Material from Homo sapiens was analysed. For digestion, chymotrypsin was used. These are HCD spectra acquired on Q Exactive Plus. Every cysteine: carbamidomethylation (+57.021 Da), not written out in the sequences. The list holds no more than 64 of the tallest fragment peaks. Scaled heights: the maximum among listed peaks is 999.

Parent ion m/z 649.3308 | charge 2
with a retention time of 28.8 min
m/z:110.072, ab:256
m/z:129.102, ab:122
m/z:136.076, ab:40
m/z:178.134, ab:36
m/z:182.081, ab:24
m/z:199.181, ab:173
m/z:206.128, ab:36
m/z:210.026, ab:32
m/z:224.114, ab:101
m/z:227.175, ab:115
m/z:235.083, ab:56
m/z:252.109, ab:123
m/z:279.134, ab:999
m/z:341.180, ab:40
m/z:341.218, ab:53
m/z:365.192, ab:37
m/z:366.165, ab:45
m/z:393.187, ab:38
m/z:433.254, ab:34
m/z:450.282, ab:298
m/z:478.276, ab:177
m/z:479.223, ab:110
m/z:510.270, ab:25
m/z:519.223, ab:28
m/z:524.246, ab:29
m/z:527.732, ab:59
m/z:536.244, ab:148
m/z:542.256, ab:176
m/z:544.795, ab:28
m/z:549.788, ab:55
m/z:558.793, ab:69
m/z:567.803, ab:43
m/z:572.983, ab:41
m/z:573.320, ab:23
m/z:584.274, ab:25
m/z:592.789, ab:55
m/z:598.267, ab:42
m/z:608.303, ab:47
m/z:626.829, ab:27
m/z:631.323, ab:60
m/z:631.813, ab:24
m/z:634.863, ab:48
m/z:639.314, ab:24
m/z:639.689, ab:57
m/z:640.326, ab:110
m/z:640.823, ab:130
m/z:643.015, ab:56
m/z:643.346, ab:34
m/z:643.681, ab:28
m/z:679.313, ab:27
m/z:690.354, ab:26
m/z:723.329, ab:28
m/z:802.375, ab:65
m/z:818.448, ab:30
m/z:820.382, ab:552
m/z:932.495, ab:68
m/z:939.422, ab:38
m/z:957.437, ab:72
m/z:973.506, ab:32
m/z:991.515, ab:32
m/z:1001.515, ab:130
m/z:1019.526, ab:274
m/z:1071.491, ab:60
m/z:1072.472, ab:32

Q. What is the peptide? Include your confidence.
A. LLNHPDKGGSPY, secure, 98%

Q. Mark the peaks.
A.
- y2, 279.134
- y8, 820.382
- a4, 450.282
- b10, 1019.526
- imm. H, 110.072
- b4, 478.276
- int(PDKGGS), 542.256
- a2, 199.181
- y10 2+, 536.244
- p-H2O 2+ 13C, 640.823
- b10-H2O, 1001.515
- int(NH), 252.109
- b2, 227.175
- p-H2O 2+, 640.326
- y9 2+, 479.223
- int(NH-CO), 224.114
- y9, 957.437
- b11 2+, 558.793
- b9, 932.495
- y8-H2O, 802.375
- y10, 1071.491
- y10-NH3 2+, 527.732
- y11 2+, 592.789
- b11-H2O 2+, 549.788
- b3, 341.218
- y6, 608.303
- y3, 366.165
- imm. Y, 136.076
- int(PDK), 341.180
- y9-H2O, 939.422
- int(LNH), 365.192
- b7, 818.448
- y7, 723.329
- b6, 690.354
- y11-NH3 2+, 584.274
- b10 2+, 510.270
- y1, 182.081

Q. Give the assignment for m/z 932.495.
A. It is b9 at m/z 932.495: the first 9 residues (LLNHPDKGG), charge 1+.

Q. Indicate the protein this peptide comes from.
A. Mitochondrial import inner membrane translocase subunit TIM14 (DNAJC19, Q96DA6), residues 87 to 98; number of other genes with the same peptide: 1.

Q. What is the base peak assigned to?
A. The peak at m/z 279.134 belongs to y2, i.e. the last 2 residues (PY), charge 1+.